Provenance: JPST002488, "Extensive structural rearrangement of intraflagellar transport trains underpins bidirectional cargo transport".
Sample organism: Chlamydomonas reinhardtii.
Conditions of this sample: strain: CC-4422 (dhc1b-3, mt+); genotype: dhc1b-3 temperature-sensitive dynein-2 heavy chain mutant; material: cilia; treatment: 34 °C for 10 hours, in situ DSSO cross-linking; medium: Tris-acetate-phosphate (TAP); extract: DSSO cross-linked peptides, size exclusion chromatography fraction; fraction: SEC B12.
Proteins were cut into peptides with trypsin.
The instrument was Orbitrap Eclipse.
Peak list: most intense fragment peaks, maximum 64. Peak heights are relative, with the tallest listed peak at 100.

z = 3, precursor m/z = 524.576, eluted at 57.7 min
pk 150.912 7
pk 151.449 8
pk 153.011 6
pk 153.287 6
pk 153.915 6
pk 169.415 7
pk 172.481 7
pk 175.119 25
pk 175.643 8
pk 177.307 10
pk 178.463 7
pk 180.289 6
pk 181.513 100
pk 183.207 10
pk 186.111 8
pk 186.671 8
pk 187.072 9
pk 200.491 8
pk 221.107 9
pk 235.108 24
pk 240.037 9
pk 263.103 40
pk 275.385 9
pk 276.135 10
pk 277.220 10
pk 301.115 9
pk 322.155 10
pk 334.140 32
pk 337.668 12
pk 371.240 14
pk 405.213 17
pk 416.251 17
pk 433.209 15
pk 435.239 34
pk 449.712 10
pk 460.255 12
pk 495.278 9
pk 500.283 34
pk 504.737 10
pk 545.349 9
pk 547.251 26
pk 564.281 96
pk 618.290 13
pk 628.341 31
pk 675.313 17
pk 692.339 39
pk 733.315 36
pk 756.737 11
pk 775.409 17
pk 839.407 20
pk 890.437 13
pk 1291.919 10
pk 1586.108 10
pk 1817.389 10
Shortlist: {"FDAVNADFQELM(ox)R": "high"}
PTMs: oxidation on M12 | Elemental formula: C68H102N18O23S | Intensity explained: 62% | Cleavages seen: 11 of 12 | Observed mass: 1570.706 Da
Annotated peaks: 175.119 (y1), 187.072 (int. DA), 235.108 (a2), 263.103 (b2), 276.135 (int. FQ), 301.115 (int. NAD), 322.155 (y2), 334.140 (b3), 337.668 (y5-H2O++), 371.240 (y3-CH4SO), 405.213 (a4), 433.209 (b4), 435.239 (y3), 500.283 (y4-CH4SO), 547.251 (b5), 564.281 (y4), 618.290 (b6), 628.341 (y5-CH4SO), 675.313 (y5-NH3), 692.339 (y5), 733.315 (b7), 775.409 (y6-CH4SO), 839.407 (y6), 890.437 (y7-CH4SO)